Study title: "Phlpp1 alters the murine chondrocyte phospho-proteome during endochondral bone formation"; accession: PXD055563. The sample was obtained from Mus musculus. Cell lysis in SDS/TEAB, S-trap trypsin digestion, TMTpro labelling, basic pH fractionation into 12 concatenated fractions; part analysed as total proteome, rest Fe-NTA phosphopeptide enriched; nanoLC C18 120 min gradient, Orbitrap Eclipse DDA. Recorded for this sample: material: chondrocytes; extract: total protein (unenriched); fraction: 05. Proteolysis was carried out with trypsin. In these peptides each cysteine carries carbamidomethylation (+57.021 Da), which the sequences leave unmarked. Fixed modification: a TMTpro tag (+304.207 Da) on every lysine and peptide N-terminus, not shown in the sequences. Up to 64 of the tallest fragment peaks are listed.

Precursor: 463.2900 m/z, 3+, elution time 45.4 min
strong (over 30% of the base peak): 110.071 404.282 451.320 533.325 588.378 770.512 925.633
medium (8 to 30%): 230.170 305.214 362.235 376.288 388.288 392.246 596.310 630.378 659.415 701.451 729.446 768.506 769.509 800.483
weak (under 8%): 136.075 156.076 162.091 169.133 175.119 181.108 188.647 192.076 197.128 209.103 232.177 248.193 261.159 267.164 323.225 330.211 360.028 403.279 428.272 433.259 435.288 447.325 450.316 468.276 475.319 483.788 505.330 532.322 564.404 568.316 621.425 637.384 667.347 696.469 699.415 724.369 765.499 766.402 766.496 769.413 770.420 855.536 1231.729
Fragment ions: y1 +K at 451.320; y2 +H at 588.378; y3 +A at 659.415; y3^2 at 330.211; y5 +PV at 855.536; y5^2 at 428.272; b1 +V at 404.282; b2 +E at 533.325; b3 +P at 630.378; b4 +V at 729.446; b5 +A at 800.483; y6-H2O^2 at 483.788; a1 at 376.288; a2 at 505.330; a4 at 701.451; PV-CO internal at 169.133; AH-CO internal at 181.108; PV internal at 197.128; AH internal at 209.103; immonium H at 110.071; whole tag at 305.214
Candidate: VEPVAHK
Estimated confidence: very strong, 99%
Modified residues: only the fixed ones; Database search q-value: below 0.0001; From protein: Band 4.1-like protein 2 (Epb41l2, O70318); Location: 709-715; Order not fixed by the main ion series: none